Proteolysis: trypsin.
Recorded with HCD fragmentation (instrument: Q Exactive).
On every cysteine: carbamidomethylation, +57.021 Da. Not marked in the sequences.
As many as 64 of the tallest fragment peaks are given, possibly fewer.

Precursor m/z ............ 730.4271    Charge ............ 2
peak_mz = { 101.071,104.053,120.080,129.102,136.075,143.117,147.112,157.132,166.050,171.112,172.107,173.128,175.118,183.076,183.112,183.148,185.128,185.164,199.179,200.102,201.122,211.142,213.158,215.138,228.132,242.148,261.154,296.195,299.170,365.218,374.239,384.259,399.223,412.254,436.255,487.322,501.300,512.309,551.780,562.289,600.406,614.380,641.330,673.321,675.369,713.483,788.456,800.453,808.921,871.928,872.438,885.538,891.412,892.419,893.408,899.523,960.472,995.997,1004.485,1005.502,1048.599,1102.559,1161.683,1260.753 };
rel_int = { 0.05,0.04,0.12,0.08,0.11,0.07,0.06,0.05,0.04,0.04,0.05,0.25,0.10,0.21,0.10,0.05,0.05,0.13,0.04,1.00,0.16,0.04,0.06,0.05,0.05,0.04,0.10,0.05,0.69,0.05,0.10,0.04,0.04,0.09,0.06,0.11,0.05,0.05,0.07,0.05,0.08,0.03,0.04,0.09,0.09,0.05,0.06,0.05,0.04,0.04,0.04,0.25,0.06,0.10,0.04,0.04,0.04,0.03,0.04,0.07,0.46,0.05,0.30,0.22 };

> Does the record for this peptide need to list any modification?
No modification to report.

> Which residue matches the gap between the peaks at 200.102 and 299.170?
A residue mass of 99.068, that of valine (V), matches the observed gap of 99.068.

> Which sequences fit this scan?
AQVIYGDILLLNK
Assignment confidence: 99%
Not ruled out: none found

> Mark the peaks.
101.071 -> imm Q, 129.102 -> y1-H2O, 136.075 -> imm Y, 147.112 -> y1, 172.107 -> a2, 183.076 -> b2-NH3, 185.164 -> VI-CO internal, 200.102 -> b2, 213.158 -> VI internal, 228.132 -> QV internal, 261.154 -> y2, 299.170 -> b3, 374.239 -> y3, 384.259 -> a4, 399.223 -> GDIL internal, 412.254 -> b4, 487.322 -> y4, 600.406 -> y5, 713.483 -> y6, 885.538 -> y8, 1048.599 -> y9, 1161.683 -> y10, 1260.753 -> y11

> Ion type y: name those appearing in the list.
y1, y2, y3, y4, y5, y6, y8, y9, y10 and y11.

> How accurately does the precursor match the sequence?
Expected m/z 730.4296; deviation -3.4 ppm.

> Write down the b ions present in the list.
b2, b3 and b4.